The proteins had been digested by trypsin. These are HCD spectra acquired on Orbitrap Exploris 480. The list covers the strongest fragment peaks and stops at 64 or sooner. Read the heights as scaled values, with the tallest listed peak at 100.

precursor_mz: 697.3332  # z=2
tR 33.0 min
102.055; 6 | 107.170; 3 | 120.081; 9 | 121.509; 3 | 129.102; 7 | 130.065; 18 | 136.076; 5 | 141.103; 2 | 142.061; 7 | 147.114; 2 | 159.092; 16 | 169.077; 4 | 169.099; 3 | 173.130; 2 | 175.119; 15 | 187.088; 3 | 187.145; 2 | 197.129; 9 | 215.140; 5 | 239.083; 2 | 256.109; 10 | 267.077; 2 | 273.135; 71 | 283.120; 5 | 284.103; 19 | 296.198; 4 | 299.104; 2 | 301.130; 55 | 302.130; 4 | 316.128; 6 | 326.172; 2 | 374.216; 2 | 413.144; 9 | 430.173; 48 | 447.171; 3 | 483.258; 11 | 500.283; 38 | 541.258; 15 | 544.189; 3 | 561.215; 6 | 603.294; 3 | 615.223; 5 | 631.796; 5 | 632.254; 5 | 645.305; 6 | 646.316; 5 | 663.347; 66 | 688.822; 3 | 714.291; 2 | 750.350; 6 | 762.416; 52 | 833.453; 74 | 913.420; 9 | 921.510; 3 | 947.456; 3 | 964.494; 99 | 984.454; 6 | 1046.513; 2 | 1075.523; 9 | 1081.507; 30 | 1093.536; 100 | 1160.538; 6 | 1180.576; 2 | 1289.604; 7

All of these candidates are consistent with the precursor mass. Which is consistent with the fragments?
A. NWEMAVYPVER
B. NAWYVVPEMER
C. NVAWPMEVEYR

Answer: A

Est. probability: 99%
Peaks accounted for:
y1: 175.12
y4: 500.28
y5: 663.35
y6: 762.42
y7: 833.45
y8: 964.49
y9: 1093.54
b2: 301.13
b3: 430.17
b4: 561.22
b5: 632.25
y4-NH3: 483.26
y5-NH3: 646.32
y9-H2O: 1075.52
y10-NH3^2: 631.80
b2-H2O: 283.12
b2-NH3: 284.10
b3-NH3: 413.14
b4-NH3: 544.19
b5-NH3: 615.22
b6-NH3: 714.29
a2: 273.14
p-NH3^2: 688.82
int PV: 197.13
int WE: 316.13
int PVE: 326.17
int WEM: 447.17
immonium E: 102.06
immonium Y: 136.08
immonium W: 159.09